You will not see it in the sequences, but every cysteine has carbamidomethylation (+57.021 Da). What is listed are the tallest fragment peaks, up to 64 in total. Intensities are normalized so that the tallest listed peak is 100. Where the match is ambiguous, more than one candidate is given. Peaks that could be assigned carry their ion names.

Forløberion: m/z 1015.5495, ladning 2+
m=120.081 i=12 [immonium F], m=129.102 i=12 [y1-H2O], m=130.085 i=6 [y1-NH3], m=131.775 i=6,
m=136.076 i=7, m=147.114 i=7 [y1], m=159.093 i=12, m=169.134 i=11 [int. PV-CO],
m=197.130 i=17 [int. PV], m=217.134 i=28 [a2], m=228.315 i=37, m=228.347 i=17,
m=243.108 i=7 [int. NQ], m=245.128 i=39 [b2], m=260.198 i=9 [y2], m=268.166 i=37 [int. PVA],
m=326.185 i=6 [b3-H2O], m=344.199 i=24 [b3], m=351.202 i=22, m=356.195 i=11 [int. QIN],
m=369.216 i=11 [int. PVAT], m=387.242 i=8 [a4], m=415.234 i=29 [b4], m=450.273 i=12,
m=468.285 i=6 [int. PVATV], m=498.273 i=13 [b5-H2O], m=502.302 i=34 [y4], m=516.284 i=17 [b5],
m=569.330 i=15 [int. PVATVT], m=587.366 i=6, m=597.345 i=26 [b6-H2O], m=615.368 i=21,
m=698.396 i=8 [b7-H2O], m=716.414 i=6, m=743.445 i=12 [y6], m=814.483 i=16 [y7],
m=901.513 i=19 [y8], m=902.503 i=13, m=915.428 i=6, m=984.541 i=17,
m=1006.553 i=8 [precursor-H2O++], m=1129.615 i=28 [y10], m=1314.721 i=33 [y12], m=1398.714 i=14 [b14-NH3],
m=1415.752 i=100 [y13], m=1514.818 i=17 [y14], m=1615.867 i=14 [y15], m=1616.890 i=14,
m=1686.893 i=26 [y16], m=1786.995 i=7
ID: FPVATVTGQLDSAQINQLK
Confidence: very high
PTMs: none; Bond coverage: 13 of 18; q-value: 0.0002; Species: Kingella kingae; Order not fixed by the main ion series: F1-P2, G8-Q9, L10-D11, Q14-I15, N16-Q17

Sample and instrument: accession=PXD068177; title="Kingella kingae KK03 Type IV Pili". The material is from Kingella kingae PYKK081. Experimental condition: strain: KK03; genotype: wild type; material: purified type IV pili; medium: chocolate agar. Enzyme used for proteolysis: trypsin. Instrument of acquisition: Orbitrap Exploris 480.